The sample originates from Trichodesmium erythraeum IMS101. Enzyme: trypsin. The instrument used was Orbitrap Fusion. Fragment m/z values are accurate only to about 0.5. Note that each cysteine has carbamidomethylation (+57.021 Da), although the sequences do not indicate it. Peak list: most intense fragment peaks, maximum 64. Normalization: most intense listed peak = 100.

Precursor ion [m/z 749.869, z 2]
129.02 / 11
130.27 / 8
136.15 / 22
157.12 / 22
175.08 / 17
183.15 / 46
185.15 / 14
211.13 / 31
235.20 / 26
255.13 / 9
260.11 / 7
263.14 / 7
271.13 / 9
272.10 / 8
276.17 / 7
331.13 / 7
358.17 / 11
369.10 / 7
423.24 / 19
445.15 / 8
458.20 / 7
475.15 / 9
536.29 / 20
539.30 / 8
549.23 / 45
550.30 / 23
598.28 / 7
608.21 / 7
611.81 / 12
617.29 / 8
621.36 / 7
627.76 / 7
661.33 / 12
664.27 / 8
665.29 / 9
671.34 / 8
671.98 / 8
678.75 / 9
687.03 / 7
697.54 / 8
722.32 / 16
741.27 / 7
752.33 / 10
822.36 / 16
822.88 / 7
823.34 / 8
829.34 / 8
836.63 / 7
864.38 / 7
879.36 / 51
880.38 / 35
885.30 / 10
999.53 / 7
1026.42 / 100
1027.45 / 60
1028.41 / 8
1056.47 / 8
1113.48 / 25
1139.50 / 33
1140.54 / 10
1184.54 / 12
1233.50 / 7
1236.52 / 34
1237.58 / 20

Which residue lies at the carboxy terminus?
Arginine, R.

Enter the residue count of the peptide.
Residues: 13.

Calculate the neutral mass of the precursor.
The expression (m/z − 1.00728) × 2 evaluates to 1497.723 Da.

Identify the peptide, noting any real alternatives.
YVPLFGASDYNPR
Certainty: firm, 99%
Runners-up: none in contention

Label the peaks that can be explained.
y9 at 1026.42, y9+i at 1027.45, y8 at 879.36, y4 at 549.23, y8+i at 880.38, y11 at 1236.52, y10 at 1139.50, a2 at 235.20, b10 at 1113.48, y1-H2O at 157.12, y11+i at 1237.58, y1 at 175.08, y7 at 822.36, y10+i at 1140.54, y2-NH3 at 255.13, a4 at 445.15, y2 at 272.10, y5 at 664.27, b2 at 263.14, y3-NH3 at 369.10